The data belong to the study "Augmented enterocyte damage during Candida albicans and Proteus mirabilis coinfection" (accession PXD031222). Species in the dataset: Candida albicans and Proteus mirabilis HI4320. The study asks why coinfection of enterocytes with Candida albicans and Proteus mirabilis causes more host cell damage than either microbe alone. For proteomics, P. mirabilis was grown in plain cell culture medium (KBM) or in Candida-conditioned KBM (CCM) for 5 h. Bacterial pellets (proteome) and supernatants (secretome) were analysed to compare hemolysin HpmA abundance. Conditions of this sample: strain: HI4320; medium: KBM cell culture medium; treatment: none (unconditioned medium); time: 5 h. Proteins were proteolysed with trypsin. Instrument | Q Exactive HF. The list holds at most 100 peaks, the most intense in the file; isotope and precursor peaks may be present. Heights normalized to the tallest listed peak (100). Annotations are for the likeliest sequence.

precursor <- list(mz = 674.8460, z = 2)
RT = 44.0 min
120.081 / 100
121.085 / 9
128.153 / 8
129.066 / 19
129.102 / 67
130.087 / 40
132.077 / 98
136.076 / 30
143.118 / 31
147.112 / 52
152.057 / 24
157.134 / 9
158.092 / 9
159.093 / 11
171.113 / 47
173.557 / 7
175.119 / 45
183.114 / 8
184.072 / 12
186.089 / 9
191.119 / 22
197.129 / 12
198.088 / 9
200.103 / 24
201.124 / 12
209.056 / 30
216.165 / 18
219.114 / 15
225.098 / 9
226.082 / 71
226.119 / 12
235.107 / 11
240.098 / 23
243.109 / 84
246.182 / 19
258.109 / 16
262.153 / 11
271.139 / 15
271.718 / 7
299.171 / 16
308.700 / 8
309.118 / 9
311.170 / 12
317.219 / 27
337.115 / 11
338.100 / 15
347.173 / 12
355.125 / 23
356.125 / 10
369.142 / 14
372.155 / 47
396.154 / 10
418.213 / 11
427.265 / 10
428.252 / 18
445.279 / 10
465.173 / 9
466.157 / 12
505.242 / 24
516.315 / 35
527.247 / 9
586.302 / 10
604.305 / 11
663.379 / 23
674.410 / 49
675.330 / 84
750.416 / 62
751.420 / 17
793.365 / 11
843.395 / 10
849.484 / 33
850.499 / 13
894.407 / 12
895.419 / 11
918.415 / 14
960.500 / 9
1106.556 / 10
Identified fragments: 147.11 (y1 +K) | 246.18 (y2 +V) | 317.22 (y3 +A) | 445.28 (y4 +Q) | 516.32 (y5 +A) | 663.38 (y6 +F) | 750.42 (y7 +S) | 849.48 (y8 +V) | 243.11 (b2 +NQ) | 372.16 (b3 +E) | 129.10 (y1-H2O) | 130.09 (y1-NH3) | 427.27 (y4-H2O) | 428.25 (y4-NH3) | 225.10 (b2-H2O) | 226.08 (b2-NH3) | 355.13 (b3-NH3) | 143.12 (internal AV-CO) | 171.11 (internal AV) | 191.12 (internal FA-CO) | 200.10 (internal AQ) | 219.11 (internal FA) | 235.11 (internal SF) | 240.10 (internal QE-H2O) | 258.11 (internal QE) | 271.14 (internal AQA) | 299.17 (internal QAV) | 347.17 (internal FAQ) | 120.08 (Imm-F) | 121.09 (Imm-F+i) | 356.13 (b3-NH3+i) | 751.42 (y7+i)
Shortlist:
  NQEQVSFAQAVK (almost certain, 99%)
PTMs: none; Intensity explained: 56%; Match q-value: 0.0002; From protein: Threonine synthase (thrC, B4F2U9); Residues: 9-20; Measured neutral mass: 1347.677 Da; Cleavage: one end was not made by the enzyme; Residues whose order the peaks leave open: N1-Q2